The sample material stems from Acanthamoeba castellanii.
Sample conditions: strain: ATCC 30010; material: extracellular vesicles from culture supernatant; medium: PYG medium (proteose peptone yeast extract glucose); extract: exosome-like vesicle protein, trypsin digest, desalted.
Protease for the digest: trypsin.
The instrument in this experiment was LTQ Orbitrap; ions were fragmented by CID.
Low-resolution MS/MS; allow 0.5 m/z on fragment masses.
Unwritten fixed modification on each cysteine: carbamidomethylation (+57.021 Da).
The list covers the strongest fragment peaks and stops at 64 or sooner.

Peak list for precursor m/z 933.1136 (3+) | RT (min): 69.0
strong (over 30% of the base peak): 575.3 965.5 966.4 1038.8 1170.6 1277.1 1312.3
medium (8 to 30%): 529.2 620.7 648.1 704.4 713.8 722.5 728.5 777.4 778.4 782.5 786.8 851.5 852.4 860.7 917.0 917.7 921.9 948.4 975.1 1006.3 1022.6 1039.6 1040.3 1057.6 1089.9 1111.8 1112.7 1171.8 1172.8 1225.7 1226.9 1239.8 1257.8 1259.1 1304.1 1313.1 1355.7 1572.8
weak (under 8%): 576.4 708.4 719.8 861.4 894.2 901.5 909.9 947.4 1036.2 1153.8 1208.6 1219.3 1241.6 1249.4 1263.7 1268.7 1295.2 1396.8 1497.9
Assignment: VPLDATNAFQLSWEFLNEFDDVAR
Est. probability: 0.90
Alternatives: none close
Modifications: none
Calculated monoisotopic mass: 2796.3395 Da
Error: -7.3 ppm
Protein match: Inosineuridine preferring nucleoside hydrolase family protein (ACA1_101060, L8GG65)
Protein's organism: Acanthamoeba castellanii
Observed mass: 2796.319 Da
Fragment ions: 575.3 y_5, 851.5 y_7 +EF, 965.5 y_8 +N, 1225.7 y_10 +FL, 782.5 b_8, 1057.6 b_10 +FQ, 1170.6 b_11 +L, 1257.8 b_12 +S, 1572.8 b_14 +WE, 786.8 b_14 2+, 860.7 b_15 2+ +F, 917.0 b_16 2+ +L, 1038.8 b_18 2+ +NE, 1277.1 b_22 2+, 1312.3 b_23 2+ +A, 704.4 y_6-H2O, 947.4 y_8-H2O, 948.4 y_8-NH3, 1208.6 y_10-NH3, 1153.8 b_11-NH3, 901.5 a_9, 722.5 y_6 or b_13 2+, 576.4 y_5 isotope, 966.4 y_8 isotope, 1171.8 b_11 isotope